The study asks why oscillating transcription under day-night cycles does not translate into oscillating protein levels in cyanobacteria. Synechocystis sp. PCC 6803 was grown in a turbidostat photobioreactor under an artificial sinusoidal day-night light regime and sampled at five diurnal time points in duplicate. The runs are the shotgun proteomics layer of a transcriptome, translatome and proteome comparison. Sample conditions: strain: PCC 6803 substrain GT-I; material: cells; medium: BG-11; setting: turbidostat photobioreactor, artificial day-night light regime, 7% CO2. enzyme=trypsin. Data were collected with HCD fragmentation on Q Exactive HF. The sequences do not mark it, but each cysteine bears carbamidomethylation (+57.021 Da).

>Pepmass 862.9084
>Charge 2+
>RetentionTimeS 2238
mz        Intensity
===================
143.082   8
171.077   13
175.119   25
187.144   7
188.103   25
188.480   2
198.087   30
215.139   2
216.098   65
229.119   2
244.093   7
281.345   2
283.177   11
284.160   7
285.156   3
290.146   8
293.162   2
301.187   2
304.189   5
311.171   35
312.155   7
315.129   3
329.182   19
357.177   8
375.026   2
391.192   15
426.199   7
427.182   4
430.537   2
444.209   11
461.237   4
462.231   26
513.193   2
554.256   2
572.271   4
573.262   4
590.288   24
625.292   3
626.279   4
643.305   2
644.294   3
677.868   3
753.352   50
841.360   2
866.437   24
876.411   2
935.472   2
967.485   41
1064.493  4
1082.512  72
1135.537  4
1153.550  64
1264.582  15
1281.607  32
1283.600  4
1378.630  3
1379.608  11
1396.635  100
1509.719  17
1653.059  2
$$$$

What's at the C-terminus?
R (arginine).

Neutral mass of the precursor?
1723.802 Da, where the mass equals 2 times (m/z − 1.00728).

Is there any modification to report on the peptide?
No, nothing to report.

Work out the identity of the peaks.
175.119 y1 | 290.146 y2 | 391.192 y3 | 462.231 y4 | 590.288 y5 | 753.352 y6 | 866.437 y7 | 967.485 y8 | 1082.512 y9 | 1153.550 y10 | 1281.607 y11 | 1396.635 y12 | 1509.719 y13 | 216.098 b2 | 329.182 b3 | 444.209 b4 | 572.271 b5 | 643.305 b6 | 1135.537 b10 | 573.262 y5-NH3 | 1064.493 y9-H2O | 1264.582 y11-NH3 | 1378.630 y12-H2O | 1379.608 y12-NH3 | 198.087 b2-H2O | 311.171 b3-H2O | 312.155 b3-NH3 | 426.199 b4-H2O | 427.182 b4-NH3 | 554.256 b5-H2O | 625.292 b6-H2O | 626.279 b6-NH3 | 188.103 a2 | 301.187 a3 | 187.144 TI-CO internal | 215.139 TI internal | 229.119 ID internal | 244.093 DQ internal | 315.129 DQA internal | 357.177 IDQ internal

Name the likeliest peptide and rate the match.
1. NTIDQADTLYQATDR, 0.99

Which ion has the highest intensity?
It is y12 at m/z 1396.635: the last 12 residues (DQADTLYQATDR), charge 1+.